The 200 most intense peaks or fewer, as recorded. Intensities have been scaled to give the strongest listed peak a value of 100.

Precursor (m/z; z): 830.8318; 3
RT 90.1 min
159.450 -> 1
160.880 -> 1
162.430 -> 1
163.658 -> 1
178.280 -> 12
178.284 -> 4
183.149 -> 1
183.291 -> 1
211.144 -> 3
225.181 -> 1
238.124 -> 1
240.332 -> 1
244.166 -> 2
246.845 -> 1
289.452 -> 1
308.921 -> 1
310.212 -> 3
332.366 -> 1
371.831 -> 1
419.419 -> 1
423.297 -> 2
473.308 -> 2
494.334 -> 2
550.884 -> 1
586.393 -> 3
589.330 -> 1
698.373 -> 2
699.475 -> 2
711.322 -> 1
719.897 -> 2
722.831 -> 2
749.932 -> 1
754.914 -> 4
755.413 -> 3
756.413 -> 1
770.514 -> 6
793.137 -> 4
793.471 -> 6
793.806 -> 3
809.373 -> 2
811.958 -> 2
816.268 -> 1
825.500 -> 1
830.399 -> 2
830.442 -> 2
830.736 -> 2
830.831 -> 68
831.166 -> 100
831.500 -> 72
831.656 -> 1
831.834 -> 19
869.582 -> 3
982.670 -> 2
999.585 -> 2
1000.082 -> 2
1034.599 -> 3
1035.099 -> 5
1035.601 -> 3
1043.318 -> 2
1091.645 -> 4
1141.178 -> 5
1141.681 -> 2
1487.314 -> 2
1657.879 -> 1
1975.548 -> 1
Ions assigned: y2 (244.166); y4 (473.308); y5 (586.393); y6 (699.475); y7 (770.514); y8 (869.582); y9 (982.670); y19^2+ (1034.599); y22^3+ (793.137); b2 (211.144); b3 (310.212); b4 (423.297); b5 (494.334); b14^2+ (754.914); y15-H2O^2+ (825.500); a2 (183.149); prec^3+ (830.831); b14^2+ isotope (755.413); y22^3+ isotope (793.471); y22^3+ 2nd isotope (793.806); prec^3+ isotope (831.166); prec^3+ 2nd isotope (831.500); prec^3+ 3rd isotope (831.834); y19^2+ isotope (1035.099); y19^2+ 2nd isotope (1035.601)
Best hit: LPVIASLEKLDEEALVAILTKPK, probability 0.99
Modified residues: none
Elemental formula: C115H200N26O34
Calculated monoisotopic mass: 2489.4720 Da
Explained intensity: 81%
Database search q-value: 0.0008
Source protein: ATP-dependent Clp protease ATP-binding subunit ClpX (clpX, P50866)
Location: 302-324
Species: Bacillus subtilis
Residues whose order the peaks leave open: S6-A14, T20-K21, P22-K23

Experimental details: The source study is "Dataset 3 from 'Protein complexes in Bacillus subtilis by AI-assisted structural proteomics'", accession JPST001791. The biological source of the sample is Bacillus subtilis subsp. subtilis str. 168. Cells crosslinked in suspension with DSSO, lysed; soluble proteome fractionated by protein SEC into pools; tryptic digestion; crosslinked peptides enriched by SCX and separated by peptide SEC; Orbitrap Fusion Lumos or Q Exactive HF LC-MS/MS. Conditions of this sample: strain: 168; material: cells, soluble proteome; treatment: in-cell crosslinking with DSSO; extract: crosslinked peptides enriched by cation exchange and size exclusion chromatography. For digestion, trypsin was used. Acquisition was done on Orbitrap Fusion Lumos.